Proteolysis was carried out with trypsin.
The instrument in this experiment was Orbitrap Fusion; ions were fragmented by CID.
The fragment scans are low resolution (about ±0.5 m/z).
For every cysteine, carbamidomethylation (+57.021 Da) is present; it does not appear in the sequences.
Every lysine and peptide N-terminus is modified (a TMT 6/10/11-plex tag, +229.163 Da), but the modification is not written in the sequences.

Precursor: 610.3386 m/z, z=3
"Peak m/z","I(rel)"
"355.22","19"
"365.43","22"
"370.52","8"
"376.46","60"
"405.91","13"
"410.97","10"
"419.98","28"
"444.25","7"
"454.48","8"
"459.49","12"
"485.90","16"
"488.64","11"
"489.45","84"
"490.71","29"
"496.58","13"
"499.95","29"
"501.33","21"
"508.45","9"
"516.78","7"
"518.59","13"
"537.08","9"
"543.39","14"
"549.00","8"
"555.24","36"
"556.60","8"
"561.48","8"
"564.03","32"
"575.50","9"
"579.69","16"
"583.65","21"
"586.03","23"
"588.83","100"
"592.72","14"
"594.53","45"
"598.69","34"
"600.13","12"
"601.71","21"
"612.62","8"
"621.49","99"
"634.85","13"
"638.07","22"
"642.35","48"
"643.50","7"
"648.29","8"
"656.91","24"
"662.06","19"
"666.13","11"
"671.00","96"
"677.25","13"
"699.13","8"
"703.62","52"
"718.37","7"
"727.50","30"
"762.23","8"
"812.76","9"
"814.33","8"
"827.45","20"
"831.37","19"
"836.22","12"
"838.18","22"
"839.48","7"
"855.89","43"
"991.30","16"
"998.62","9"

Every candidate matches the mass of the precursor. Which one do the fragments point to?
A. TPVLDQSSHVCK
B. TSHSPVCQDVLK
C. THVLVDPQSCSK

B fits best.

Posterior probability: 99%
Identified fragments:
y1 +K 376.46
y2 +L 489.45
y4 +DV 703.62
y6^2 +CQ 496.58
y8^2 +PV 594.53
y9^2 +S 638.07
b3 +TSH 555.24
b4 +S 642.35
b5^2 +P 370.52
b6^2 +V 419.98
b7 +C 998.62
b7^2 499.95
b8^2 +Q 564.03
b9^2 +D 621.49
b10^2 +V 671.00
b11^2 +L 727.50
b6-H2O^2 410.97
b10-H2O^2 662.06
b11-H2O^2 718.37
b4 isotope 643.50